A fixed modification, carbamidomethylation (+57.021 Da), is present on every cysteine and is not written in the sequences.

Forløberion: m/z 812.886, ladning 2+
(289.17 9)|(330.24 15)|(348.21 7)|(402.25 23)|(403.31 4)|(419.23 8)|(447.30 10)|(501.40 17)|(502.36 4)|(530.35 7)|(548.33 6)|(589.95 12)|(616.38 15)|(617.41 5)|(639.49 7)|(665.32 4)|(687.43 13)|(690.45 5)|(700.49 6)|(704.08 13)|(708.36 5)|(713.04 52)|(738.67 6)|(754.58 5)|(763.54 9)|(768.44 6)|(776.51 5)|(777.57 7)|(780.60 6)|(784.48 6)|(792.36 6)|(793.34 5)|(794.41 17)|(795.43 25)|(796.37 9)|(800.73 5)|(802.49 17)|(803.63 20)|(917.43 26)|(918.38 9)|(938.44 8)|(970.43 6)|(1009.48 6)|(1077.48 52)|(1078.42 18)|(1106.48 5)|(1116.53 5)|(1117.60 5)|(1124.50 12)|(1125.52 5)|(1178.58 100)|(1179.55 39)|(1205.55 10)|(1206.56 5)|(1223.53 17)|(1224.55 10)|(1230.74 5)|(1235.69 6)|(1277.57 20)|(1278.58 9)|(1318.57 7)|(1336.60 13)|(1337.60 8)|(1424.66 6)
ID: VTFVTCDDADVINR (confident)
PTMs: only the fixed ones
Formula: C68H109N19O25S
Theoretical neutral mass: 1623.7563 Da
Explained intensity: 83%
Cleavages seen: 12 of 13
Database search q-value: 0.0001
Order taken from the database: N13-R14
Explained peaks:
289.17  y2
402.25  y3
501.40  y4
616.38  y5
687.43  y6
802.49  y7
917.43  y8
1077.48  y9
1178.58  y10
589.95  y10++
1277.57  y11
639.49  y11++
1424.66  y12
713.04  y12++
763.54  y13++
348.21  b3
447.30  b4
548.33  b5
708.36  b6
938.44  b8
1009.48  b9
1124.50  b10
1223.53  b11
1336.60  b12
784.48  y7-H2O
704.08  y12-H2O++
330.24  b3-H2O
530.35  b5-H2O
690.45  b6-H2O
1106.48  b10-H2O
1205.55  b11-H2O
1318.57  b12-H2O
419.23  a4
795.43  a7
403.31  y3 M+1
502.36  y4 M+1
617.41  y5 M+1
918.38  y8 M+1
1078.42  y9 M+1
1125.52  b10 M+1
1179.55  y10 M+1
1224.55  b11 M+1
1278.58  y11 M+1
1337.60  b12 M+1

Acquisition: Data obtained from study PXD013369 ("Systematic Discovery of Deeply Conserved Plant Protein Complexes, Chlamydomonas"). Taxonomy: Chlamydomonas reinhardtii. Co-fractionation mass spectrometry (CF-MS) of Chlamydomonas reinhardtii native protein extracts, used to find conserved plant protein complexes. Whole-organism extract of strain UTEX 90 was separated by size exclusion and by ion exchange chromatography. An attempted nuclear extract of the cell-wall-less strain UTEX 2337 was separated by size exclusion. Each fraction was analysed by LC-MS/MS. The peptides result from digestion with trypsin. The method of fragmentation was CID. Fragment masses are of low resolution, good to about 0.5 m/z.